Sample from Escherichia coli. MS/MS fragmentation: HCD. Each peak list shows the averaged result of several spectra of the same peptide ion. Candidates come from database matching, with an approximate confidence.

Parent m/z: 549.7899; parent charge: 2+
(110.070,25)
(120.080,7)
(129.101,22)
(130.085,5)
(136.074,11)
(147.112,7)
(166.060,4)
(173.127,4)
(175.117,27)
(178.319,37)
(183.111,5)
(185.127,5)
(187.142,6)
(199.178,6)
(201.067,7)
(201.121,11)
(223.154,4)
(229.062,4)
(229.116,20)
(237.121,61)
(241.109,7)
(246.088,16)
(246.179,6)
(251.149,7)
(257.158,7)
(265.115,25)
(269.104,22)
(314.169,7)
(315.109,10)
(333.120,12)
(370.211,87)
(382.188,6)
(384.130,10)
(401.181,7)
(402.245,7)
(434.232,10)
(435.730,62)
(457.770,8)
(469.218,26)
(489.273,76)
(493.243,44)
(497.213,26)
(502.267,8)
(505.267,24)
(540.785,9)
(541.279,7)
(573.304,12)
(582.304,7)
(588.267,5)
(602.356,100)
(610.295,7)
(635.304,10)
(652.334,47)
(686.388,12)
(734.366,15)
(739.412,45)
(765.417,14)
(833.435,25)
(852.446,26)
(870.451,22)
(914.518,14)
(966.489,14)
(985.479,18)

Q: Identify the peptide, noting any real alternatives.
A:
- IDMHISNLR | secure, 99%

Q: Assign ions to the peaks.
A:
y5: 602.36
y6^2+: 370.21
y4: 489.27
y7^2+: 435.73
y6: 739.41
y8^2+: 493.24
y1: 175.12
a4: 469.22
b4: 497.21
y7-18: 852.45
imm. H: 110.07
int(MH): 269.10
y7: 870.45
b2: 229.12
y8: 985.48
a2: 201.12
int(DMH): 384.13
int(MH-28): 241.11
b5: 610.30
y3: 402.25
a5: 582.30
int(HI): 251.15
int(MHI): 382.19
int(HI-28): 223.15